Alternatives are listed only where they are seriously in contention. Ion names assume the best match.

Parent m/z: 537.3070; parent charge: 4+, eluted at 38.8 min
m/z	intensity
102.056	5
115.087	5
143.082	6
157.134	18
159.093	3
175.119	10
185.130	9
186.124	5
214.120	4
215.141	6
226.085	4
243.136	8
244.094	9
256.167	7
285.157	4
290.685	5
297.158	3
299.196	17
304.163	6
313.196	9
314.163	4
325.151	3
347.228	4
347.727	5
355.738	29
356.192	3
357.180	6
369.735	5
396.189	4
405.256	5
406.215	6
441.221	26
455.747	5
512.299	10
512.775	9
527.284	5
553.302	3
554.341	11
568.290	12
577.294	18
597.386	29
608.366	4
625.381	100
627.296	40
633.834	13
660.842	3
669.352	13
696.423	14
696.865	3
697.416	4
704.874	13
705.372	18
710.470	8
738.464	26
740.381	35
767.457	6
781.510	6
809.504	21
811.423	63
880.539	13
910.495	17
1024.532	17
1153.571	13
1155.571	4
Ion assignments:
mz,ion
175.119,y1
304.163,y2
441.221,y3
627.296,y4
740.381,y5
811.423,y6
406.215,y6++
910.495,y7
455.747,y7++
1024.532,y8
512.775,y8++
1153.571,y9
577.294,y9++
633.834,y10++
669.352,y11++
704.874,y12++
554.341,b5
625.381,b6
313.196,b6++
738.464,b7
369.735,b7++
809.504,b8
405.256,b8++
880.539,b9
568.290,y9-H2O++
660.842,y11-NH3++
597.386,a6
710.470,a7
781.510,a8
115.087,int. AA-CO
143.082,int. AA
157.134,int. AL-CO
185.130,int. AL
186.124,int. NV-CO
214.120,int. NV
215.141,int. LE-CO
226.085,int. EN-H2O
243.136,int. LE
244.094,int. EN
256.167,int. ALA
285.157,int. NVA
356.192,int. GNAL
357.180,int. LEN
102.056,imm. E
159.093,imm. W
705.372,y12++ M+1
Shortlist:
1. ILRGNALAALENVALWHER: near certain
PTMs: none | Formula: C96H156N30O26 | Calculated mass: 2145.1807 Da | Precursor error: +8.5 ppm | Cleavages seen: 14 of 18 | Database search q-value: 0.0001 | Precursor neutral mass: 2145.199 Da

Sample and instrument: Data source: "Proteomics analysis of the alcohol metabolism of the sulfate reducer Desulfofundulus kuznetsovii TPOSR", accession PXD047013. Sample from Desulfofundulus sp. TPOSR. Protease for the digest: trypsin. Data were collected with HCD fragmentation on Orbitrap Exploris 480.